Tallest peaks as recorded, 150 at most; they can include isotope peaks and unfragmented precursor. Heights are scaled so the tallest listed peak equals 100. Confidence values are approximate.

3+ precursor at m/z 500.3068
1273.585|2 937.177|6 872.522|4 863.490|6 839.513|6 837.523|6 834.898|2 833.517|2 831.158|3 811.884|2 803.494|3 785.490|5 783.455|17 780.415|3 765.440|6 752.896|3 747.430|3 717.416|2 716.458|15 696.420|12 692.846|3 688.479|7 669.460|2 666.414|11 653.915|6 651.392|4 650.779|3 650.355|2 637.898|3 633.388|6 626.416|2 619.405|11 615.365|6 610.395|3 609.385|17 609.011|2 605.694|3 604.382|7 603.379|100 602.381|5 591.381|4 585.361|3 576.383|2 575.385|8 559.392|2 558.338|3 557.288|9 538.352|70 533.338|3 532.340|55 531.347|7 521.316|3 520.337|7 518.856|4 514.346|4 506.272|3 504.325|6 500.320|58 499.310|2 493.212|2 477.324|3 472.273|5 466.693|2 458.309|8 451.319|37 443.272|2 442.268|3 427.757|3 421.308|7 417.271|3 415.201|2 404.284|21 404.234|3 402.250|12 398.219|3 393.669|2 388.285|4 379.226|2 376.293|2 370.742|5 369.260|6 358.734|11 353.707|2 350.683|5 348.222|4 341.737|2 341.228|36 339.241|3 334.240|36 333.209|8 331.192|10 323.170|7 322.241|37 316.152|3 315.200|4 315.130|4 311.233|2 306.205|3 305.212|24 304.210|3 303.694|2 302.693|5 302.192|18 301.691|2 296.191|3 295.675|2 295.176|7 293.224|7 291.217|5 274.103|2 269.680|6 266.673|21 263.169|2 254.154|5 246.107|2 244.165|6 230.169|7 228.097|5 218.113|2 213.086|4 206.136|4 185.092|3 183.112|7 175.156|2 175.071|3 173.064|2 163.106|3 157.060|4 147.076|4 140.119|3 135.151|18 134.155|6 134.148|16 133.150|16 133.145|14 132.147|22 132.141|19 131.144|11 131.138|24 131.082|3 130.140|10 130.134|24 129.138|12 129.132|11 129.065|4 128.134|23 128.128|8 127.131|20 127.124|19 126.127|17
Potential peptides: {"[+304.2071]-VQALSSASK[+304.2071]": 0.99}
PTMs: a TMTpro tag on the N-terminus and a TMTpro tag on K9 | Chemical formula: C53[13C]14H117N13[15N]4O20 | Calculated mass: 1497.9012 Da | Precursor error: -1.7 ppm | Cleavages seen: 8 of 8 | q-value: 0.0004 | Observed mass: 1497.899 Da | Order taken from the database: none
Labelled peaks: [(126.127, "tag reporter"), (127.124, "tag reporter"), (127.131, "tag reporter"), (128.128, "tag reporter"), (128.134, "tag reporter"), (129.132, "tag reporter"), (129.138, "tag reporter"), (130.134, "tag reporter"), (130.140, "tag reporter"), (131.138, "tag reporter"), (131.144, "tag reporter"), (132.141, "tag reporter"), (132.147, "tag reporter"), (133.145, "tag reporter"), (133.150, "tag reporter"), (134.148, "tag reporter"), (134.155, "tag reporter"), (135.151, "tag reporter"), (147.076, "internal-SS-CO"), (157.060, "internal-SS-H2O"), (175.071, "internal-SS"), (228.097, "internal-SSA-H2O"), (246.107, "internal-SSA"), (269.680, "y2^2"), (296.191, "y3-H2O^2"), (305.212, "intact tag"), (404.284, "b1"), (451.319, "y1"), (520.337, "y2-H2O"), (532.340, "b2"), (538.352, "y2"), (575.385, "a3"), (591.381, "y3-H2O"), (603.379, "b3"), (604.382, "b3 isotope"), (609.385, "y3"), (696.420, "y4"), (716.458, "b4"), (765.440, "y5-H2O"), (783.455, "y5"), (785.490, "b5-H2O"), (803.494, "b5"), (872.522, "b6-H2O")]

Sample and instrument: This sample is of Homo sapiens origin. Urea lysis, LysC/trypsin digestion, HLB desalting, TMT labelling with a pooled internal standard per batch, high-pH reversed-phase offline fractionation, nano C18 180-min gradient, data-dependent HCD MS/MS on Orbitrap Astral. Sample conditions: run type: fraction series; material: spinal cord tissue; extract: high-pH reversed-phase peptide fraction; fraction: 23. Protein cleavage by trypsin. Fragmentation: HCD; instrument: Orbitrap Astral.